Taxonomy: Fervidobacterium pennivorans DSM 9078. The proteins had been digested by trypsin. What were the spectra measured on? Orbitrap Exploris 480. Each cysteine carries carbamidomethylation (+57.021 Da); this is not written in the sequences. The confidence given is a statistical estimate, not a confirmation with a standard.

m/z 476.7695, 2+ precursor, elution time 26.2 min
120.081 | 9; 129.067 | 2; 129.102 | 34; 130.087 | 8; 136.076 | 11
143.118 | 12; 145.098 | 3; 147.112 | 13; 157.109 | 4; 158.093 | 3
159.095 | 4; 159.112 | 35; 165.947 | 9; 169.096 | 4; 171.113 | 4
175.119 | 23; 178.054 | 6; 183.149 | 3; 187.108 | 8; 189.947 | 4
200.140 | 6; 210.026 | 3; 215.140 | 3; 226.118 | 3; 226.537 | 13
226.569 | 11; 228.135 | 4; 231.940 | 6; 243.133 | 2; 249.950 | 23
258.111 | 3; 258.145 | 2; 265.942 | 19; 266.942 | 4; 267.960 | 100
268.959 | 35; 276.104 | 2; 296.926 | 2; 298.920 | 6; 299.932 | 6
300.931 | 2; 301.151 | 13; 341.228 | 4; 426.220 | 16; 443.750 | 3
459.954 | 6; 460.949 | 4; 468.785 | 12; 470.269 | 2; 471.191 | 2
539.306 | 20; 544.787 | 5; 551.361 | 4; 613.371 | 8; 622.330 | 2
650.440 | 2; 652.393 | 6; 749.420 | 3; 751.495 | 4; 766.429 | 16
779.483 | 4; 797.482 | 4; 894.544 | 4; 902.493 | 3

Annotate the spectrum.
175.12  y1
426.22  y4
539.31  y5
652.39  y6
766.43  y7
187.11  b2
301.15  b3
157.11  y1-H2O
158.09  y1-NH3
169.10  b2-H2O
159.11  a2
228.14  internal LGG

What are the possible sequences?
SVNLLGGHR, very strong, 99%

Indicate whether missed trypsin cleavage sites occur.
The peptide contains none.

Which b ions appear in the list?
b2 and b3.